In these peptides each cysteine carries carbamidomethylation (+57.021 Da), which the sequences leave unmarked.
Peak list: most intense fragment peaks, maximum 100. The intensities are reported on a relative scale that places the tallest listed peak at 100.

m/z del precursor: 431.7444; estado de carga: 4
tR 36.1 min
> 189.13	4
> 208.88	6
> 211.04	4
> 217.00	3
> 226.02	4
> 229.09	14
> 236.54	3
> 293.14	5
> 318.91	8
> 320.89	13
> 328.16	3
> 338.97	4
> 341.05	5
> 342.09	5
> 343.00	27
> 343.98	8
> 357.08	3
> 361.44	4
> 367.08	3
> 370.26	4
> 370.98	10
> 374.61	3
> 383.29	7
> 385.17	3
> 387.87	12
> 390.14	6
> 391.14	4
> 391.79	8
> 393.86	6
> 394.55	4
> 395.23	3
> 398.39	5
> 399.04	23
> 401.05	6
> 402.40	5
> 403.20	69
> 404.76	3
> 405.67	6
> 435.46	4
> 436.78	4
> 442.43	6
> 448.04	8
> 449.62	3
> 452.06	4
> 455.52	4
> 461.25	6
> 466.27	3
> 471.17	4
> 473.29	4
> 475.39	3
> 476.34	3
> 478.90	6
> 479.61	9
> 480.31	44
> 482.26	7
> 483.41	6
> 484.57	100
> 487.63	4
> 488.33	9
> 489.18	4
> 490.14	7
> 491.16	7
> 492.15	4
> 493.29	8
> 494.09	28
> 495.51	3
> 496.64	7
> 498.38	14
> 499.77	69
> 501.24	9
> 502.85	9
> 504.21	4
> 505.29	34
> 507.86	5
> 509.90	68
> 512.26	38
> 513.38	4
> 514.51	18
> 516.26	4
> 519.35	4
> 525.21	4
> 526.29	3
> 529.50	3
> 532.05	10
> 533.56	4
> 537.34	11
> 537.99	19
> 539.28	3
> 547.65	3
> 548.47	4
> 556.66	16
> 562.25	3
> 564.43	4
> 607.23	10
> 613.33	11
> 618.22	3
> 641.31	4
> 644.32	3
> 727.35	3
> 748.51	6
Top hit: DERVLNKQRNNKPL
Estimated confidence: 0.99
Mods: none
Monoisotopic mass: 1722.9489 Da
Intensity explained: 15%
Bonds covered: 6 of 13
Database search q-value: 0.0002
Protein: Fimbrin (fim1, O59945)
Position in protein: 168-181
Species: Schizosaccharomyces pombe
Precursor neutral mass: 1722.948 Da
Residues whose order the peaks leave open: D1-E2, V4-L5, K7-N10, N11-K12, P13-L14
Peak identities: y_2 at 229.09 | y_4 at 471.17 | y_8++ at 499.77 | y_9++ at 556.66 | y_12+++ at 494.09 | b_3 at 401.05 | b_5 at 613.33 | b_6 at 727.35

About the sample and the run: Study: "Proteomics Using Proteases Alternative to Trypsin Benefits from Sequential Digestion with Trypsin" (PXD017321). In terms of species, the sample is from Schizosaccharomyces pombe OY26. The sample: strain: oy26; material: whole cell lysate; extract: in-gel digest with AspN. Cleavage enzyme: Asp-N. Precursors were fragmented using CID; instrument: LTQ Orbitrap Elite. Fragment masses are of low resolution, good to about 0.5 m/z.